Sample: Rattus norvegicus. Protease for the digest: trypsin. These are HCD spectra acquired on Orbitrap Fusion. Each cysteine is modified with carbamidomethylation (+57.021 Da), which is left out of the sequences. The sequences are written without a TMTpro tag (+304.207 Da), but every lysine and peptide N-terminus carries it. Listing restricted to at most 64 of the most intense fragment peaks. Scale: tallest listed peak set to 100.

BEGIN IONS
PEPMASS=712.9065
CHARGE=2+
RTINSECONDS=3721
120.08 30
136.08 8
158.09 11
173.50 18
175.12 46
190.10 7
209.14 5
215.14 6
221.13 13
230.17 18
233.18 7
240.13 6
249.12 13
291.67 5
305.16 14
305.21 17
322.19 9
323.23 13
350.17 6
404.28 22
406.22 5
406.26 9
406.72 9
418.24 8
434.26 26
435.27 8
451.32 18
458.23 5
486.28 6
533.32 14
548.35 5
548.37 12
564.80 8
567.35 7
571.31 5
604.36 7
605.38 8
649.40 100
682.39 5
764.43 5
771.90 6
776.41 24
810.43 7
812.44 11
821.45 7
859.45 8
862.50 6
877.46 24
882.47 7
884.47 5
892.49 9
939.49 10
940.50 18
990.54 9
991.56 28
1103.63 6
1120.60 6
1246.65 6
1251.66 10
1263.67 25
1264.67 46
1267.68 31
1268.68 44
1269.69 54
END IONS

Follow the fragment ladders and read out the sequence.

The precursor appears at m/z 712.9065 with charge 2+; its neutral mass is 1423.798 Da.

In the y series, reading runs from the C-terminus and begins at water plus a proton (19.018):
y1 175.12: +156.10 = R
y2 322.19: +147.07 = F
y3 435.27: +113.08 = L/I
y4 548.35: +113.08 = L/I
y5 649.40: +101.05 = T
y6 764.43: +115.03 = D
y7 821.45: +57.02 = G
y8 892.49: +71.04 = A
y9 991.56: +99.07 = V
Taking the last y ion from MH+ leaves 433.25 = E with the terminal +304.21

Reading from the N-terminal end, the b series starts at a proton (1.007):
b1 434.26: +433.25 = E with the terminal +304.21
b2 533.32: +99.06 = V
b3 604.36: +71.04 = A
b5 776.41: +172.05 = maybe D + G; order not shown
b6 877.46: +101.05 = T
b7 990.54: +113.08 = L/I
b8 1103.63: +113.09 = L/I
Last b ion to whole peptide (MH+, less water): 303.17 = maybe F + R; order not shown

The matched peptide is EVAGDTIIFR, calculated mass 1423.800 Da. The ladders do not distinguish L from I.

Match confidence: 0.99
Assignments:
mz,ion
120.08,imm. F
158.09,y_1-NH3
175.12,y_1
215.14,TI internal
305.16,y_2-NH3
305.21,intact tag
322.19,y_2
406.26,a_1
418.24,y_3-NH3
434.26,b_1
435.27,y_3
533.32,b_2
548.35,y_4
604.36,b_3
649.40,y_5
764.43,y_6
776.41,b_5
821.45,y_7
859.45,b_6-H2O
877.46,b_6
892.49,y_8
990.54,b_7
991.56,y_9
1103.63,b_8